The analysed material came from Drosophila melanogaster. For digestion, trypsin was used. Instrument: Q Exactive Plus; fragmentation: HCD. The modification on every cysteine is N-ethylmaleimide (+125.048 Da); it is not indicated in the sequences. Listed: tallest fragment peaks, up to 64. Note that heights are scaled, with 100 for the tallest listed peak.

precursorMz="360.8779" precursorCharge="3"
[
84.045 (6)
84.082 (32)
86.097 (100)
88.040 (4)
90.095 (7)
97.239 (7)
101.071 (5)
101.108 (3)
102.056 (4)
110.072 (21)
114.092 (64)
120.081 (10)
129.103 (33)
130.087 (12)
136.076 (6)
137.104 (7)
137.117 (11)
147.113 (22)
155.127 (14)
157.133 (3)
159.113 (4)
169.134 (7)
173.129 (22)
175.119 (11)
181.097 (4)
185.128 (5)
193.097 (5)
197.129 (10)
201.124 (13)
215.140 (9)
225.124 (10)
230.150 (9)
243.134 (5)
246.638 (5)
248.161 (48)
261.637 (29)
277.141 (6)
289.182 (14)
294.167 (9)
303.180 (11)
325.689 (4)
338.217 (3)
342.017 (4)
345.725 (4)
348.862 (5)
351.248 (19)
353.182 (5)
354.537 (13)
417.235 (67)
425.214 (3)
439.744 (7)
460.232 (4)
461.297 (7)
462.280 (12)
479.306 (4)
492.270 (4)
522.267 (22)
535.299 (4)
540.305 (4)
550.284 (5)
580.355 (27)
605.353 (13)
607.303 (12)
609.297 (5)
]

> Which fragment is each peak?
147.113,y1
248.161,y2
294.167,b2
492.270,b4
246.638,b4 2+
605.353,b5
303.180,b5 2+
417.235,b7 2+
129.103,y1-H2O
130.087,y1-NH3
230.150,y2-H2O
277.141,b2-NH3
540.305,internal-PTLLD
84.082,K-NH3 immonium
86.097,L/I immonium
88.040,D immonium
101.108,K immonium
110.072,H immonium

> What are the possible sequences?
HRPTLLDTK
ID confidence: secure, 98%

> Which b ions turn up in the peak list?
b2, b4, b5 and b7.

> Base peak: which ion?
The ion L/I immonium gives the peak at m/z 86.097; it corresponds to the immonium ion of leucine or isoleucine.

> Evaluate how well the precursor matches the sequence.
The theoretical value, m/z 360.8769, yields a relative error of +2.9 ppm.

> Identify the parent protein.
Uncharacterized protein, isoform B (BEST:LD19244, Q9VID9), residues 330 to 338; it is shared, with other genes numbering 2.